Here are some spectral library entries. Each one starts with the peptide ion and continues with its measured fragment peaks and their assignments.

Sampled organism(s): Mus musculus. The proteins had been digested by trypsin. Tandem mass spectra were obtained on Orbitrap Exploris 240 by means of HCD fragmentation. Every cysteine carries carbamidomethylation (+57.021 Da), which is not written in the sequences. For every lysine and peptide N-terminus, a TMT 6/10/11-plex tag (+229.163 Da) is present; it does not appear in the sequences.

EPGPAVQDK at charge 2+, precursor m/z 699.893
115.62 3
141.10 3 internal PA-CO
155.08 9 internal PG
169.09 7 internal PA
173.15 6
175.15 5
176.16 6
186.15 3
188.16 5
226.12 6 internal GPA
228.13 1 internal VQ
229.16 2
229.18 1
230.17 88 cleaved tag
248.18 2
252.13 5 internal PGP
268.16 4 internal PAV
295.17 6
297.19 5
313.24 1
323.17 20 internal PGPA
325.18 2 internal GPAV
330.21 1
330.27 2
331.21 57 a1
331.25 1
358.20 1
359.21 81 b1
363.16 1
376.27 57 y1
394.24 9
396.22 2 internal PAVQ
406.20 2
422.23 13 internal PGPAV
434.20 4
439.26 1
443.76 10 y6^2+
444.20 1
456.26 7 b2
472.27 2 y7^2+
474.27 1 y2-NH3
485.28 3 a3
491.30 21 y2
495.27 1 b3-H2O
511.24 3 internal PAVQD
513.28 13 b3
520.79 18 y8^2+
532.28 2
550.29 4 internal PGPAVQ
568.26 1
601.34 3 y3-H2O
602.33 8 y3-NH3
610.33 2 b4
619.35 52 y3
635.88 2
653.37 8 a5
665.31 16
667.89 1
681.37 15 b5
683.32 4
690.89 4 prec-H2O^2+
718.42 27 y4
728.38 1
729.38 3
731.39 1
752.44 5 a6
780.43 10 b6
786.40 1
789.45 10 y5
811.42 5
865.43 2
868.44 1
880.49 1 a7
882.45 9
883.45 12
885.46 7
886.51 20 y6
908.49 5 b7
925.51 1 y7-H2O
926.50 1 y7-NH3
943.53 21 y7
1005.50 1 b8-H2O
1022.57 3 y8-H2O
1023.51 13 b8
1040.58 100 y8
1151.61 5
1169.62 6
1222.65 1
1223.63 3
1226.64 2
1240.65 16
1241.65 17
1243.66 12
Certainty: 99%

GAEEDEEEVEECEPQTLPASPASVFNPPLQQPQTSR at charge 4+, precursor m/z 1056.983
115.08 5
120.08 14 imm F
133.04 6 imm C(cam)
138.05 13
167.08 4 internal SP-H2O
168.06 5
169.09 8 internal PA
175.12 8 y1
183.15 4
185.09 4 internal SP
186.07 4
198.12 4 internal PQ-CO
199.07 4
204.08 11
212.10 8 internal NP
226.12 22 internal PQ
228.11 5
229.11 6 internal EV
230.17 10 cleaved tag
238.11 12 internal PAS-H2O
241.08 10 internal EE-H2O
248.18 5
256.13 18 internal PAS
259.09 14 internal EE
262.11 4 internal FN
272.07 4 internal EC-H2O
274.09 4
288.20 10
290.08 9 internal EC
309.15 28 internal NPP
310.10 5
325.15 5
327.16 18 internal PQT
337.15 5
337.18 7
355.19 4 internal PASV
363.19 5 y3
376.27 8
396.22 4
419.12 4 internal EEC
422.23 6 internal NPPL
424.21 12 internal PASPA
436.25 5 internal PPLQ
440.24 8 internal PQTL
457.16 4
487.26 10 b3
489.35 4
493.23 6
495.21 8
511.24 4 internal PASPAS
527.78 10 y9^2+
559.73 5
564.31 9 internal PPLQQ
571.28 8 y5-NH3
576.30 48 y10^2+
588.30 29 y5
590.32 4
592.30 6
610.31 5
616.30 21 b4
677.35 5
695.36 5
716.35 11 y6
731.33 33 b5
750.37 4
757.37 5
844.41 12 y7
860.37 26 b6
871.42 6
932.47 4
957.50 6 y8
961.42 4 a7
989.41 38 b7
991.98 9
1014.47 11
1042.51 5
1054.55 32 y9
1060.02 6
1090.46 7 a8
1091.46 7 a8 13C
1118.45 66 b8
1134.58 11 y10-NH3
1151.60 100 y10
1163.08 4
1189.53 6 a9
1191.29 10
1204.56 4
1217.52 33 b9
1233.58 5
1265.64 23 y11
1276.60 4
1346.56 19 b10
1412.70 14 y12
1442.67 5
1475.60 15 b11
1635.63 7 b12
1764.66 13 b13
1766.69 4
1766.89 5 y16
2023.01 8
Certainty: 99%

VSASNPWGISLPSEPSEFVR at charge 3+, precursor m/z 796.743
110.07 3
116.39 2
120.08 8 imm F
136.07 9
143.12 2
157.09 3 internal PS-CO
158.09 2 y1-NH3
159.09 4 imm W
167.08 5 internal PS-H2O
173.13 2 internal IS-CO
175.12 10 y1
183.15 1
185.09 5 internal PS
199.10 1
201.12 3 internal IS
212.10 3 internal NP
217.08 1 internal SE
224.10 2
228.10 4
230.17 9 cleaved tag
240.13 2 internal GIS-H2O
248.18 7
256.14 9 internal PW-CO
257.16 2 y2-NH3
258.14 2 internal GIS
274.18 2 y2
284.13 7 internal PW
296.12 7 internal PSE-H2O
301.24 2 a1
314.13 5 internal PSE
329.23 4 b1
335.69 4
336.13 1
341.16 5 internal PWG
344.69 2
376.27 7
393.22 6
416.26 4 b2
421.25 5 y3
433.20 2
459.31 2 a3
461.20 5 internal PSEF
463.74 3
472.26 7
475.34 3
477.74 5
486.25 3
487.30 8 b3
514.76 9
515.29 2
523.26 2
524.25 3 y9^2+
546.34 2 a4
556.32 7 b4-H2O
560.26 2 internal PSEFV
560.35 7
572.35 3
574.33 16 b4
586.33 1
591.36 3
609.24 1
627.25 2 internal PSEPSE
636.82 2
637.32 3 y5
642.37 2
643.35 3
658.37 2
660.38 10 a5
670.36 8 b5-H2O
671.34 1 b5-NH3
685.43 2
687.37 3
688.37 100 b5
717.34 5 y6-NH3
723.41 2
733.43 1
734.37 33 y6
772.39 7
774.32 2
785.42 4 b6
845.39 1 y7-H2O
863.41 4 y7
870.48 1
871.48 2
899.46 8
935.45 2
943.50 5 a7
950.44 9 y8
971.50 5 b7
1028.52 14 b8
1030.47 2 y9-NH3
1047.49 64 y9
1063.51 2
1146.55 3
1160.57 5 y10
1210.62 4 b10-H2O
1228.63 2 b10
1247.61 10 y11
1360.69 2 y12
1417.71 5 y13
Certainty: 99%

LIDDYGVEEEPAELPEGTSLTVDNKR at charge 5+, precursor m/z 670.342
110.07 5
119.05 5
120.08 11
136.07 73 imm Y
141.10 20 internal PA-CO
157.09 4 internal GV
159.09 6
169.09 28 internal PA
173.13 4
175.12 8 y1
199.10 18 internal EP-CO
201.08 9 internal AE
213.08 5
227.10 16 internal EP
228.11 7
230.17 13 cleaved tag
231.09 5 internal EE-CO
241.08 14 internal EE-H2O
248.18 5
259.09 14 internal EE
270.14 4
284.12 8 internal PEG
298.13 51 internal EPA
314.17 4 internal AEL
315.25 4 a1
323.71 25 y3^2+
343.25 17 b1
352.11 4
370.12 4
376.19 5
376.27 6
381.22 17 y4^2+
383.22 4
385.17 5 internal PEGT
411.22 8 internal PAEL
453.73 4
455.76 5
456.33 20 b2
481.28 11 y6^2+
503.27 3
509.94 4
510.28 4
515.94 21 y12^3+
537.82 5 y7^2+
543.36 12 a3
571.36 21 b3
581.33 15 y8^2+
589.38 4
596.27 13
614.40 4
629.38 5 y3-NH3
631.86 7 y9^2+
643.39 15
646.41 20 y3
651.36 9 y10-H2O^2+
660.37 55 y10^2+
660.41 4
686.38 80 b4
687.33 4
715.88 9 y11-H2O^2+
724.89 28 y11^2+
725.39 29 y11^2+ 13C
729.44 8
744.41 7 y4-NH3
751.40 4
751.90 5
755.90 6
759.33 12
761.43 12 y4
764.41 11 y12-H2O^2+
764.91 12 y12-NH3^2+
773.41 100 y12^2+
789.46 4
812.45 4
821.45 4 y13-NH3^2+
829.95 9 y13^2+
830.45 13 y13^2+ 13C
843.47 4 y5-NH3
849.44 24 b5
878.47 4 a6
885.97 4 y14-NH3^2+
888.37 4
894.47 5 y14^2+
904.96 4
906.46 93 b6
928.51 5
929.99 4 y15^2+
961.55 9 y6
977.54 7 a7
979.02 5
1003.39 6
1005.53 26 b7
1074.64 5 y7
1118.42 4
1134.57 12 b8
1263.61 7 b9
1319.73 6 y10
1391.70 4
1392.65 11 b10
1545.82 4 y12
Certainty: 99%